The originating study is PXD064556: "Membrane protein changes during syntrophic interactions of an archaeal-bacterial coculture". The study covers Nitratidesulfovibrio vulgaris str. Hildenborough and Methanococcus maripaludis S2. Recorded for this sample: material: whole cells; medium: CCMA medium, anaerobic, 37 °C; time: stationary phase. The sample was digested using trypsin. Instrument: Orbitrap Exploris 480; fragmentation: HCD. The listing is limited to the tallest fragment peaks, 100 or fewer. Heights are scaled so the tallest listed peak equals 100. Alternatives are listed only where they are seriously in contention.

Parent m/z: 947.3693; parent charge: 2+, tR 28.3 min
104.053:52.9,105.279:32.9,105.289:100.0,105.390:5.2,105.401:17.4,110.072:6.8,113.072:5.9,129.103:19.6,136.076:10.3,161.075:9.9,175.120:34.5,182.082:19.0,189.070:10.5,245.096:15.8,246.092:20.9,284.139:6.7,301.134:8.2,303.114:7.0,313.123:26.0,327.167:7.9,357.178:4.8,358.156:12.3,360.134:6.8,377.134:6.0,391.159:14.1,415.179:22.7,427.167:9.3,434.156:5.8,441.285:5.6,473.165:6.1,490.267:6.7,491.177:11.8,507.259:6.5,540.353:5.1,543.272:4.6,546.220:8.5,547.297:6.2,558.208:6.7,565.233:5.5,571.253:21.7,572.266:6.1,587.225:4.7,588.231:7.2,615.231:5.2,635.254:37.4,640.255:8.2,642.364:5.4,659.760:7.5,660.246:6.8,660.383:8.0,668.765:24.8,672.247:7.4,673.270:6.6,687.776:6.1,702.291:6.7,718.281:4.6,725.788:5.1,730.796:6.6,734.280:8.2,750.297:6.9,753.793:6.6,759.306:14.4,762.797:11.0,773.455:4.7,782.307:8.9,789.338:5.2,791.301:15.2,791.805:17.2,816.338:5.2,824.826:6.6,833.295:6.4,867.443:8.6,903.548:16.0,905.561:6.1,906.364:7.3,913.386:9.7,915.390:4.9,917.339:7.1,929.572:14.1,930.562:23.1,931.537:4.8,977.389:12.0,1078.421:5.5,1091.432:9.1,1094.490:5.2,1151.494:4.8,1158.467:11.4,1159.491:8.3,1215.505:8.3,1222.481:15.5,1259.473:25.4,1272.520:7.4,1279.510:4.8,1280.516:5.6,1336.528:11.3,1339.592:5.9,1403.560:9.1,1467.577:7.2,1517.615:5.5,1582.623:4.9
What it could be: {"KDM[Oxidation]PM[Oxidation]PGGMGGMGGMGGMY": 0.99}
Calculated mass: 1892.7058 Da | Intensity explained: 43% | Protein: Chaperonin GroEL (groEL, Q72AL6) | Taxon: Nitratidesulfovibrio vulgaris | Neutral mass: 1892.724 Da | Order not fixed by the main ion series: K1-M3, P4-M5, P6-G7, G8-M9
Peak identities: immonium M = 104.05 | immonium Y = 136.08 | y1 = 182.08 | internal-GGM = 246.09 | internal-GGMG = 303.11 | y2 = 313.12 | b3-CH4SO = 327.17 | internal-MGGM = 377.13 | b3 = 391.16 | y4 = 427.17 | b11^2 = 546.22 | y5 = 558.21 | y6 = 615.23 | b5 = 635.25 | b13^2 = 640.26 | b14-H2O^2 = 659.76 | b14-NH3^2 = 660.25 | b14^2 = 668.77 | y7 = 672.25 | b15^2 = 734.28 | b16-H2O^2 = 753.79 | b16^2 = 762.80 | b17-H2O^2 = 782.31 | b7 = 789.34 | b17^2 = 791.30 | b17^2 13C = 791.81 | y10 = 917.34 | b9 = 977.39 | b11 = 1091.43 | b13-CH4SO = 1215.51 | b12 = 1222.48 | y14 = 1259.47 | b14-CH4SO = 1272.52 | b13 = 1279.51 | b13 13C = 1280.52 | b14 = 1336.53 | b15-CH4SO = 1403.56 | b15 = 1467.58 | b17-CH4SO = 1517.62